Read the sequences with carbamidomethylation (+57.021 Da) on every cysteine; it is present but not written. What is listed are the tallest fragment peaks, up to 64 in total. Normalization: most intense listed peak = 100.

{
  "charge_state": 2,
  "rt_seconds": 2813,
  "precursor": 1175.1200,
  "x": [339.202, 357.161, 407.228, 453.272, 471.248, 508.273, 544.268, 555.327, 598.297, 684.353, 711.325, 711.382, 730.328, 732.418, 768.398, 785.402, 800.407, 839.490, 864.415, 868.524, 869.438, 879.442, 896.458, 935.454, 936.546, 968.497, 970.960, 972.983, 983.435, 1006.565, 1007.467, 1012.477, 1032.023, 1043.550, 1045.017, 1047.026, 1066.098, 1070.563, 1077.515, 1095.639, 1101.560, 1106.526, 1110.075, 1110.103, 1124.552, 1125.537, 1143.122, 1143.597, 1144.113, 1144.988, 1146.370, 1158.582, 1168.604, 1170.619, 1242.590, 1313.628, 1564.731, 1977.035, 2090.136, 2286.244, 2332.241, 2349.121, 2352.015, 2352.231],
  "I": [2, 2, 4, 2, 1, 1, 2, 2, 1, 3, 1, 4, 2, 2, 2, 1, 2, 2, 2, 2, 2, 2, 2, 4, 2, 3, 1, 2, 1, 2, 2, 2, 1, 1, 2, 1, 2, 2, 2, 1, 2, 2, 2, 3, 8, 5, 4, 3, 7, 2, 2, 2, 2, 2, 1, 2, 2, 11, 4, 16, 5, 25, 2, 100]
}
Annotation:
407.228	y3
508.273	y4
598.297	b5
711.382	b6
768.398	y6
839.490	b7
879.442	y7-NH3
896.458	y7
1045.017	b18-NH3²⁺
1977.035	y17
2090.136	y18
Possible identities:
#1 MQLPQIKDEVSIAQIM(ox)TYPK (90%)
Share of listed intensity explained: 12%
Bonds covered: 9 of 19
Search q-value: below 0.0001
Taxon: Chryseobacterium nematophagum
Measured neutral mass: 2348.225 Da
Order not shown by the fragments: M1-Q2, P4-Q5, D8-A13, I15-M16, Y18-K20

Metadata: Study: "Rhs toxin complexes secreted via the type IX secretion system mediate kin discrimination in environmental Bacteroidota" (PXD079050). Sample: Chryseobacterium nematophagum. Conditions of this sample: material: culture supernatant (secreted proteins); time: overnight culture; extract: TCA precipitation. The protein sample was treated with trypsin for digestion. MS/MS acquired on timsTOF HT.